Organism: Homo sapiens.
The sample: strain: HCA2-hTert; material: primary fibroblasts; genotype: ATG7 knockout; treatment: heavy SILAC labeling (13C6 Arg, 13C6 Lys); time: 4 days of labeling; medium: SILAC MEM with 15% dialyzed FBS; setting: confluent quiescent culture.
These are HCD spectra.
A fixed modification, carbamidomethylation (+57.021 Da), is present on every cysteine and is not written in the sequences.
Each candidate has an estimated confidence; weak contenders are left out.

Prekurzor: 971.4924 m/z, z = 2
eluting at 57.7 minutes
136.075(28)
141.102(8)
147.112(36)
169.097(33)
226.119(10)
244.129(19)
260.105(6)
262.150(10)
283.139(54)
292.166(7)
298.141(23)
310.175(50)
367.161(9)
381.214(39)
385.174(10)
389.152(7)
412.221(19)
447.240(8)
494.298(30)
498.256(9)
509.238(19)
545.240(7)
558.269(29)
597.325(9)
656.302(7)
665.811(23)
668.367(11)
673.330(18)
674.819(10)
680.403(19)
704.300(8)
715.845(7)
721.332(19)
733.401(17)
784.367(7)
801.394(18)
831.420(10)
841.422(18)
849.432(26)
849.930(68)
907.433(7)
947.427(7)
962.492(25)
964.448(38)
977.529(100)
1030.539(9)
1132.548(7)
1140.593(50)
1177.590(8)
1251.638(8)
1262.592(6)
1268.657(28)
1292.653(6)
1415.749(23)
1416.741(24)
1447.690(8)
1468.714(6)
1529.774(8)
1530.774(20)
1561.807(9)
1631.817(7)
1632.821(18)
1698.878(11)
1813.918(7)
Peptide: KDPANFQYPAESVLAYK selected as M+1 - highly likely, 90%
Modifications: none
Monoisotopic mass: 1939.9680 Da
Intensity explained: 84%
Source protein: NAD(P)H dehydrogenase [quinone] 1 (NQO1, P15559)
Location: 61-77
Observed mass: 1940.970 Da (M+1 peak)
Peak assignments: 136.08 -> immonium Y | 141.10 -> int PA-CO | 147.11 -> y(1) | 169.10 -> int PA | 226.12 -> b(2)-H2O | 244.13 -> b(2) | 283.14 -> int PAN | 292.17 -> y(2)-H2O | 298.14 -> int PAE | 310.18 -> y(2) | 381.21 -> y(3) | 385.17 -> int PAES | 412.22 -> b(4) | 494.30 -> y(4) | 509.24 -> b(5)-NH3 | 558.27 -> b(10)-NH3(2+) | 597.33 -> int PAESVL | 656.30 -> b(6)-NH3 | 665.81 -> b(12)-H2O(2+) | 673.33 -> b(6) | 674.82 -> b(12)(2+) | 680.40 -> y(6) | 715.85 -> b(13)-NH3(2+) | 721.33 -> int PANFQY | 784.37 -> b(7)-NH3 | 801.39 -> b(7) | 849.43 -> y(15)(2+) | 849.93 -> y(15)(2+) isotope | 947.43 -> b(8)-NH3 | 962.49 -> parent-NH3(2+) | 964.45 -> b(8) | 977.53 -> y(9) | 1132.55 -> b(10) | 1140.59 -> y(10) | 1251.64 -> y(11)-NH3 | 1268.66 -> y(11) | 1415.75 -> y(12) | 1416.74 -> y(12) isotope | 1447.69 -> b(13) | 1529.77 -> y(13) | 1530.77 -> y(13) isotope | 1631.82 -> b(15) | 1632.82 -> b(15) isotope